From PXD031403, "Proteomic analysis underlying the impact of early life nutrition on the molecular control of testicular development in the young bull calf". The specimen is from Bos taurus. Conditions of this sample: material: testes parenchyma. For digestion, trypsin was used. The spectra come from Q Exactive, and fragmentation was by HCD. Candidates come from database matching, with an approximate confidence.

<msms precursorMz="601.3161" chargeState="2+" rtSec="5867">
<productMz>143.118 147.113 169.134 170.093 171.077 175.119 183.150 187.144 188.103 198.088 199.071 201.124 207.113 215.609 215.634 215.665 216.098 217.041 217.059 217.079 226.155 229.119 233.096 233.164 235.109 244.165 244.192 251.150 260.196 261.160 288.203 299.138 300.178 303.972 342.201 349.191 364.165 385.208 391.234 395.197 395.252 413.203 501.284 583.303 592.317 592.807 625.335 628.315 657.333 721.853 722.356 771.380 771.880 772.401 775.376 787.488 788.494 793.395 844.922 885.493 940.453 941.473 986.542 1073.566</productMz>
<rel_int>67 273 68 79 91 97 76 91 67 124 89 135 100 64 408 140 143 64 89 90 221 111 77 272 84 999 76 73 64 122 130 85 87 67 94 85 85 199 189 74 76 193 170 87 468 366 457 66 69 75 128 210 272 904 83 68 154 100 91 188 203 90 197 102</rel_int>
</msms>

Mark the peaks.
y1 +K = 147.113 | y2 +P = 244.165 | y3 +F = 391.234 | y5 +SF = 625.335 | y6 +F = 772.401 | y7 +L = 885.493 | y8 +T = 986.542 | y9 +S = 1073.566 | b2 +QS = 216.098 | y2-H2O = 226.155 | b2-H2O = 198.088 | b2-NH3 = 199.071 | b3-H2O = 299.138 | b4-NH3 = 413.203 | b7-H2O = 793.395 | b8-H2O = 940.453 | a2 = 188.103 | precursor-H2O(2+) = 592.317 | precursor-NH3(2+) = 592.807 | FS-CO internal = 207.113 | LF-CO internal = 233.164 | FS internal = 235.109 | LF internal = 261.160

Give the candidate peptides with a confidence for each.
QSTLFSFFPK (99%)

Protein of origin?
DNA mismatch repair protein (MSH6, A0AAA9SZP1), residues 4 to 13.